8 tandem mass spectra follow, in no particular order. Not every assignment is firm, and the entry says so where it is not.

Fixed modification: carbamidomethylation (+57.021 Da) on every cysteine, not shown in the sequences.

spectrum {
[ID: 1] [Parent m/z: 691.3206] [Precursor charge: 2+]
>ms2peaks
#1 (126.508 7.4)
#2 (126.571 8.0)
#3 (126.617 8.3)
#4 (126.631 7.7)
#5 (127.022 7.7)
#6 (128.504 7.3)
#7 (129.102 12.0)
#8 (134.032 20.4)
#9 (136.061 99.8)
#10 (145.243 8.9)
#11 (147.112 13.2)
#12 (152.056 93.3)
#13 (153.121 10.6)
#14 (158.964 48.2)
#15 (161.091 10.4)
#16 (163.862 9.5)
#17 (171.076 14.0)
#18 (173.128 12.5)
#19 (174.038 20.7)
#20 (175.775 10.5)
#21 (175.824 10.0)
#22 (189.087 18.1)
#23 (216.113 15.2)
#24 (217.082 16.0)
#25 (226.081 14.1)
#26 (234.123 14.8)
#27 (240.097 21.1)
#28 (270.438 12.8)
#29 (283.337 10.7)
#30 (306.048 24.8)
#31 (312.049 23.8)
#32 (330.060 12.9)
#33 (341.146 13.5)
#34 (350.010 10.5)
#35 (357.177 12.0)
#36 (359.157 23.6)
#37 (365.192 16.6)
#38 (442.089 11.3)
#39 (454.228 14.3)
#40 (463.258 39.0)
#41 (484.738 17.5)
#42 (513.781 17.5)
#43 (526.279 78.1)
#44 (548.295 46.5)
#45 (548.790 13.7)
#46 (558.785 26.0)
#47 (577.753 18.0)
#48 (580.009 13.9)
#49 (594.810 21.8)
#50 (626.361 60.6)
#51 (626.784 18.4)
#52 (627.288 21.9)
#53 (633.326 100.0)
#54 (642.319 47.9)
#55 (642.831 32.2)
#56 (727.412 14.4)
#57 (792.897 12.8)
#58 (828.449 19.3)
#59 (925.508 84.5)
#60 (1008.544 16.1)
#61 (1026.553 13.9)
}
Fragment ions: 129.102 [y1-H2O], 147.112 [y1], 161.091 [a2], 171.076 [b2-H2O], 189.087 [b2], 359.157 [b4-H3PO4], 463.258 [y8++], 513.781 [y9++], 548.295 [y10-H3PO4++], 548.790 [y10-H3PO4++ M+1], 626.361 [y5], 727.412 [y6], 828.449 [y7], 925.508 [y8], 1008.544 [y9-H2O], 1026.553 [y9]
Putative peptide: TSS(ph)TPTTPERPK
ID confidence: fair
Close rivals: TSST(ph)PTTPERPK (speculative)
These differ only in where the modification sits.

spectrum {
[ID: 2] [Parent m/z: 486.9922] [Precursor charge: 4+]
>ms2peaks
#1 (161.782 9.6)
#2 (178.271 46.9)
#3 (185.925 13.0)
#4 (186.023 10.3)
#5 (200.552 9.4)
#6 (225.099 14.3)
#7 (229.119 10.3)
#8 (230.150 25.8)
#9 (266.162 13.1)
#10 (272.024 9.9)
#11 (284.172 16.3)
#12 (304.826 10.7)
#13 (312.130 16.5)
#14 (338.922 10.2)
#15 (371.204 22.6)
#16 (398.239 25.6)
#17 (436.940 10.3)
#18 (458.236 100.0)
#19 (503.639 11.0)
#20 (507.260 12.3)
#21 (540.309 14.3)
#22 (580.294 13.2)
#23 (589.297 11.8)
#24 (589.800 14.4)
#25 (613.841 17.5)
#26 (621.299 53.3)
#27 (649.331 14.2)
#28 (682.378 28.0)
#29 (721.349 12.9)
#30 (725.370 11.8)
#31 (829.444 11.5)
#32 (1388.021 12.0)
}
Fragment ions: none made
Putative peptide: no confident match

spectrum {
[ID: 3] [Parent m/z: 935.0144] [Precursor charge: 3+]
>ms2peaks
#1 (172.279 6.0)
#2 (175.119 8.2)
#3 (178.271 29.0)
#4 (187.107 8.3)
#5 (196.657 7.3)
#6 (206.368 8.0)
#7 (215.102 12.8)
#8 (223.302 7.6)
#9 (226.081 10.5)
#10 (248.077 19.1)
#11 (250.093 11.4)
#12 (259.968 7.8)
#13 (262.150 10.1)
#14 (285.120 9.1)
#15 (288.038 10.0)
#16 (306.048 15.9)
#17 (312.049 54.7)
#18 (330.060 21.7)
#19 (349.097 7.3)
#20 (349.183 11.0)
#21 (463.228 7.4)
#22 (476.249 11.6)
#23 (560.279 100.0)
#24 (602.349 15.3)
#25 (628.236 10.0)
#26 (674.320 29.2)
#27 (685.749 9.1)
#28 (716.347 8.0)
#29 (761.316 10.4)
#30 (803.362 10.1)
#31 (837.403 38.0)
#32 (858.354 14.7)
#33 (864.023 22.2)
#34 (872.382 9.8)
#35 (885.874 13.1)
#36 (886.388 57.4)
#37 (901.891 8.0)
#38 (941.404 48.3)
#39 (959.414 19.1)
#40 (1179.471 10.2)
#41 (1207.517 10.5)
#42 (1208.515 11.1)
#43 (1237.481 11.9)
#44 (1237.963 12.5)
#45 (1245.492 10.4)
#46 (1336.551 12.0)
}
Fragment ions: 175.119 [y1], 187.107 [a2], 215.102 [b2], 262.150 [y2], 349.183 [y3], 463.228 [y4], 560.279 [y5], 628.236 [y11-H3PO4++], 674.320 [y6], 803.362 [y7], 872.382 [y8-H3PO4], 959.414 [y9-H3PO4], 1207.517 [b10], 1208.515 [b10 M+1], 1336.551 [b11]
Putative peptide: VDDNDDLKEYENS(ph)ESS(ph)ENPNSSR
ID confidence: fair
Close rivals: VDDNDDLKEYENS(ph)ES(ph)SENPNSSR (speculative)
These differ only in where the modification sits.

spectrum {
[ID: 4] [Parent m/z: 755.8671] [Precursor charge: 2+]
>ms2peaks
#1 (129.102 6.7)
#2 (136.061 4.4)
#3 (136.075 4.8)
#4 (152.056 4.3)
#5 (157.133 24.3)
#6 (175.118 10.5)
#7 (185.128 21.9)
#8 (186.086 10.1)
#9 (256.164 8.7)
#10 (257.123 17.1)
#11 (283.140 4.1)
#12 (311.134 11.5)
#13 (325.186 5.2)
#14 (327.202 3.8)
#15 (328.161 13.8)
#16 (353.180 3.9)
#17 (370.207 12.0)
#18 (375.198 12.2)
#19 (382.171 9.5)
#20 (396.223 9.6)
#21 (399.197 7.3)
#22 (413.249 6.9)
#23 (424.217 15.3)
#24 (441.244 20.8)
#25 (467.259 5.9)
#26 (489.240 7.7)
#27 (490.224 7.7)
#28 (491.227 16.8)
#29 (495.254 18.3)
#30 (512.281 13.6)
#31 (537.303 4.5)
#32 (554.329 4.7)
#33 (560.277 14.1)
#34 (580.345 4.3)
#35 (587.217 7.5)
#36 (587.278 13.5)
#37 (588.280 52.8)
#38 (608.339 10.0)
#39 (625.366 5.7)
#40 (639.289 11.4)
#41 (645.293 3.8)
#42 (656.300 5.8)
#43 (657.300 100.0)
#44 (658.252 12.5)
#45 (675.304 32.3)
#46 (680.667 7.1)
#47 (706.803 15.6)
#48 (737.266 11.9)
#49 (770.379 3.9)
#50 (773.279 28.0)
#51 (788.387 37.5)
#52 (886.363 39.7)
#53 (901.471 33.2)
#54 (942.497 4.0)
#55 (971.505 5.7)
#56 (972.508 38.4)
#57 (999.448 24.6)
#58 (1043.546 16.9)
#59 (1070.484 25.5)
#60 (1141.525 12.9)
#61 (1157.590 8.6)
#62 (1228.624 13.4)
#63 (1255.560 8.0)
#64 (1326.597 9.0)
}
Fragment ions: none made
Putative peptide: no peptide assigned

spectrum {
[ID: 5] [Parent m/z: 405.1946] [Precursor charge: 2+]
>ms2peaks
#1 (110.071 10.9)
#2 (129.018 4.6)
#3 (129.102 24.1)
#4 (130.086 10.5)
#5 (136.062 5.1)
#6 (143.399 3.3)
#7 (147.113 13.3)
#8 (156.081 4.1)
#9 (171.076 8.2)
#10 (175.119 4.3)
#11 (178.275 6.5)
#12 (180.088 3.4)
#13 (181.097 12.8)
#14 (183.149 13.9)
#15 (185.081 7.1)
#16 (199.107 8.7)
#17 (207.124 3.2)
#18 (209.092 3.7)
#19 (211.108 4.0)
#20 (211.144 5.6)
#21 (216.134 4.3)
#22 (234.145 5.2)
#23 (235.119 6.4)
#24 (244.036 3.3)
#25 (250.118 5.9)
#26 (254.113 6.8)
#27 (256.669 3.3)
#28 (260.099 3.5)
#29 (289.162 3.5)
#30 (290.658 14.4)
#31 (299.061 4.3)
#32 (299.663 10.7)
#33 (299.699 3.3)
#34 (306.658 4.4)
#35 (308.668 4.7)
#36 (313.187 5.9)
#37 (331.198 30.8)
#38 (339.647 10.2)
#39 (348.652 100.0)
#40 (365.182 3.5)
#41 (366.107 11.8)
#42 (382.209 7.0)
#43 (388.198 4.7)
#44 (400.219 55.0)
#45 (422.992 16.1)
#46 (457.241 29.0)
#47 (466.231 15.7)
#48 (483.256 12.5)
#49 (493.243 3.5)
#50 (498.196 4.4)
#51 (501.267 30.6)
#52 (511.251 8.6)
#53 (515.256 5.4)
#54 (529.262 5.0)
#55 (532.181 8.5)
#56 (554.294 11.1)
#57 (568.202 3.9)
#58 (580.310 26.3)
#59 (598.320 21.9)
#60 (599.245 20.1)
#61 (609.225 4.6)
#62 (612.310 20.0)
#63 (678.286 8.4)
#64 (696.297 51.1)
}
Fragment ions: 129.102 [y1-H2O], 130.086 [y1-NH3], 147.113 [y1], 183.149 [a2], 211.144 [b2], 299.663 [y6-H3PO4++], 339.647 [y6-H2O++], 348.652 [y6++], 501.267 [y5-H3PO4], 598.320 [y6-H3PO4], 599.245 [y5], 678.286 [y6-H2O], 696.297 [y6]
Putative peptide: IPAEAT(ph)K
ID confidence: firm
Intensity explained: 41%

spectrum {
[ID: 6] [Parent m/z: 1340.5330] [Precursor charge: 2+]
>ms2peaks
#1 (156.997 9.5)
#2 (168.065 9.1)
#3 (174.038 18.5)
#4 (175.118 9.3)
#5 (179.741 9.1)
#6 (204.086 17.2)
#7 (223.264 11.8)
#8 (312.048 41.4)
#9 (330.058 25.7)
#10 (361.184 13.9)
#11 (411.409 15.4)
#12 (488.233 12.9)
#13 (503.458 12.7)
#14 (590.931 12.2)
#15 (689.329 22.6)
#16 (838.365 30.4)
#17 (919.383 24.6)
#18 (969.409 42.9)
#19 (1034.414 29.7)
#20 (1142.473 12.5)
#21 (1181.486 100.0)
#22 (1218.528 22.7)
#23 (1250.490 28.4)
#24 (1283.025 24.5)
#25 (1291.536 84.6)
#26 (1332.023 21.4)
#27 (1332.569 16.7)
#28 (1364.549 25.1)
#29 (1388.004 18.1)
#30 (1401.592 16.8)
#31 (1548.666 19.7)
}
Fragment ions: none made
Putative peptide: not identified

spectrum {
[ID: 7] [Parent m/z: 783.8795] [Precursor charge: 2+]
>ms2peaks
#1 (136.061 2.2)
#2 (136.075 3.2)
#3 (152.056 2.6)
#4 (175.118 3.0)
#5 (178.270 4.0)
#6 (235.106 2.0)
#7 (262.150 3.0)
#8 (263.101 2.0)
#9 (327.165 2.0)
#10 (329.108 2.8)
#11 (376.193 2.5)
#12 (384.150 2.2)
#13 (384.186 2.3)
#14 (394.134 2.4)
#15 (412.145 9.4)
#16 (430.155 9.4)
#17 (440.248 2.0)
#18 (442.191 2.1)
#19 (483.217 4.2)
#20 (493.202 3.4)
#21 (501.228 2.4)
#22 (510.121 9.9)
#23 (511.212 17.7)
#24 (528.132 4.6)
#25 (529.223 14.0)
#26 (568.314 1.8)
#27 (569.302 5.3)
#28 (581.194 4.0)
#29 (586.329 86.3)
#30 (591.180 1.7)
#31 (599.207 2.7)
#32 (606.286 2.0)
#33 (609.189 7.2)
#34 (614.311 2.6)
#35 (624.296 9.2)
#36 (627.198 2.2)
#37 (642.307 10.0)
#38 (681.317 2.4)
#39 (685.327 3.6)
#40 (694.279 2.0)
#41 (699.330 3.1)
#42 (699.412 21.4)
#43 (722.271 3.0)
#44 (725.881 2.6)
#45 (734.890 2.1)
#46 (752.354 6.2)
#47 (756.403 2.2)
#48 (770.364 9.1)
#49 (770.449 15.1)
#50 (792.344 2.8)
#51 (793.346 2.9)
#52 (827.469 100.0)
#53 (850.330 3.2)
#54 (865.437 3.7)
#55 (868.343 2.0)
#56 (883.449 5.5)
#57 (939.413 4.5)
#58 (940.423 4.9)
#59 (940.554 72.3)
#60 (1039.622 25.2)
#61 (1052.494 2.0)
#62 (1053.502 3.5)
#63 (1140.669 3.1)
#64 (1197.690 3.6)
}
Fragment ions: 175.118 [y1], 262.150 [y2], 329.108 [b4-H3PO4], 376.193 [y3], 430.155 [b5-H3PO4], 510.121 [b5-H2O], 528.132 [b5], 529.223 [b6-H3PO4], 568.314 [y5-H2O], 569.302 [y5-NH3], 586.329 [y5], 599.207 [a6], 609.189 [b6-H2O], 627.198 [b6], 642.307 [b7-H3PO4], 699.330 [b8-H3PO4], 699.412 [y6], 722.271 [b7-H2O], 734.890 [p-H3PO4++], 770.364 [b9-H3PO4], 770.449 [y7], 827.469 [y8], 850.330 [b9-H2O], 868.343 [b9], 883.449 [b10-H3PO4], 940.554 [y9], 1039.622 [y10], 1140.669 [y11], 1197.690 [y12]
Putative peptide: S(ph)DSGTVLGAIPLNSR
ID confidence: tentative
Close rivals: SDS(ph)GTVLGAIPLNSR (speculative)
These differ only in where the modification sits.

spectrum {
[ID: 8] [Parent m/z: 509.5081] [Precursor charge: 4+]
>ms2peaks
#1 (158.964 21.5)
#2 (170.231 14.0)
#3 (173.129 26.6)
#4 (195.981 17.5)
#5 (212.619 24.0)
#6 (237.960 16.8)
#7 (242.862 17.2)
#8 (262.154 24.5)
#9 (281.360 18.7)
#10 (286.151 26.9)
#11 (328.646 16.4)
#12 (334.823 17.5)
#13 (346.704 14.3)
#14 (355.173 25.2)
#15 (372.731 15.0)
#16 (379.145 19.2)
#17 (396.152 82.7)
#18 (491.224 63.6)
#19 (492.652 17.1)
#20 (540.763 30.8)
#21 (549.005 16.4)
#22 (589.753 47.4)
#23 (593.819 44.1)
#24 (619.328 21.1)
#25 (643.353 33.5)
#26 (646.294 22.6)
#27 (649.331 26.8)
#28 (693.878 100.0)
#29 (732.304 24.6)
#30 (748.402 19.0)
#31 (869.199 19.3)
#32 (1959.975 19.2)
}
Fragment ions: none made
Putative peptide: unassigned

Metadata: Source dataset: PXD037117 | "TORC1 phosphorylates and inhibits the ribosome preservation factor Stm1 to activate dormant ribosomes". Organisms in this study: Saccharomyces cerevisiae and Homo sapiens. Instrument: Orbitrap Fusion Lumos.